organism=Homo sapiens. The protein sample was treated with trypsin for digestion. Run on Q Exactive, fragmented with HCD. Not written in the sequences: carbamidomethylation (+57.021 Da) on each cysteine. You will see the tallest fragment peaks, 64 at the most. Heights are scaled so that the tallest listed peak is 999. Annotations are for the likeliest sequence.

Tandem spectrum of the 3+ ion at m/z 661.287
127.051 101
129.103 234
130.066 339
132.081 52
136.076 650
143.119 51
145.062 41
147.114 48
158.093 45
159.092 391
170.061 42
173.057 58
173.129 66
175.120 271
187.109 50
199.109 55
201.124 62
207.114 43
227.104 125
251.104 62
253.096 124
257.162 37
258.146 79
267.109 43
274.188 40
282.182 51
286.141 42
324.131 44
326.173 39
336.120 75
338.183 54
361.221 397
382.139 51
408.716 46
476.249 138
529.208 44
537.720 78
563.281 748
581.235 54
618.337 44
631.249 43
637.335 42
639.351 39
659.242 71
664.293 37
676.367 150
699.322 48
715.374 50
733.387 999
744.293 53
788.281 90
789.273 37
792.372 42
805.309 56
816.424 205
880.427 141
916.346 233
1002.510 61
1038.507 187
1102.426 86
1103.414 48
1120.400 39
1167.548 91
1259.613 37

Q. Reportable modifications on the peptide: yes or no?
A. Yes, it has deamidation on Q7 and oxidation on M10.

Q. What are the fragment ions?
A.
  136.076 immonium Y
  145.062 a2
  158.093 y1-NH3
  159.092 immonium W
  173.057 b2
  173.129 LS-CO internal
  175.120 y1
  187.109 SV internal
  201.124 LS internal
  253.096 DH internal
  257.162 y2-NH3
  258.146 GLS internal
  267.109 HQ[Deamidated] internal
  274.188 y2
  324.131 ADH internal
  336.120 b3
  361.221 y3
  382.139 DHQ[Deamidated] internal
  476.249 y4
  563.281 y5
  631.249 a6
  659.242 b6
  676.367 y6
  715.374 y7-H2O
  733.387 y7
  788.281 b7
  816.424 y8-CH4SO
  880.427 y8
  916.346 b8
  1002.510 y9-CH4SO
  1102.426 b9
  1259.613 y11-CH4SO

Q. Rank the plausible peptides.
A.
#1 GDYADHQ[Deamidated]QWM[Oxidation]GLSDSVR (very likely, 85%)
#2 GDYADHQQ[Deamidated]WM[Oxidation]GLSDSVR (long shot, 10%)
The fragments leave the site open.